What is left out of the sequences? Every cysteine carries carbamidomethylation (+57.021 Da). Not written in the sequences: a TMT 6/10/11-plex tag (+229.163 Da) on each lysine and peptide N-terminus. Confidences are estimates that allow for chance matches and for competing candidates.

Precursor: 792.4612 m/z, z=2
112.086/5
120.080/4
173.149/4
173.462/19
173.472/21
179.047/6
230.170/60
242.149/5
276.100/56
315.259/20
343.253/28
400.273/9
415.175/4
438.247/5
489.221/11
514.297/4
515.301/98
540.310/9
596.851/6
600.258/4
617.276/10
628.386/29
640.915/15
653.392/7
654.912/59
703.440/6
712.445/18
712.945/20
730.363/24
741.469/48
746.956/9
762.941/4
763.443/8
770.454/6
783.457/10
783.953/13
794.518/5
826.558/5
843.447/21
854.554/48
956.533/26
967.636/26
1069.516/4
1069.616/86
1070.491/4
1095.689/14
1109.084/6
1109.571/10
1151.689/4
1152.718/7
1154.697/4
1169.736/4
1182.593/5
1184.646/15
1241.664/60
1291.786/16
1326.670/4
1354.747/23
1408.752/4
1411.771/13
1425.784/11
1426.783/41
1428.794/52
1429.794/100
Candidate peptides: {"LGDILILQGRPC": "firm, 99%"}
Elemental formula: C67[13C]4H123N18[15N]O19S; Error: +0.7 ppm; Bonds covered: 11 of 11; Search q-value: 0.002; Source protein: Putative woronin body protein (CTHT_0014000, G0S1L2); Species: Chaetomium thermophilum; Order taken from the database: none
Peaks accounted for:
179.047,y1
276.100,y2
489.221,y4
617.276,y5
730.363,y6
843.447,y7
956.533,y8
1069.616,y9
1184.646,y10
1241.664,y11
343.253,b1
400.273,b2
515.301,b3
628.386,b4
741.469,b5
854.554,b6
967.636,b7
1095.689,b8
1152.718,b9
654.912,b10(2+)
703.440,b11(2+)
415.175,y3-NH3
600.258,y5-NH3
1291.786,b10-NH3
315.259,a1
826.558,a6
783.457,prec-H2O(2+)
242.149,int LQ
112.086,Imm-R-NH3
230.170,tag ion
783.953,prec-H2O(2+)+i

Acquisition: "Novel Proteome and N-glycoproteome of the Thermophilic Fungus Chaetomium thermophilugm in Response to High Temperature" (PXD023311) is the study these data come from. Derived from Thermochaetoides thermophila. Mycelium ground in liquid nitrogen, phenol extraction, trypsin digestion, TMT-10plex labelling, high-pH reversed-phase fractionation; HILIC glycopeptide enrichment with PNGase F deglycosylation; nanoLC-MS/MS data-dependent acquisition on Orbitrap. Sample details: strain: CGMCC 3.17990; material: mycelium; medium: CCM medium; time: 3 days growth; temperature: 30, 50 and 55 °C mixed in one TMT set; fraction: 6. Cleaved with trypsin. Run on Q Exactive Plus, fragmented with HCD.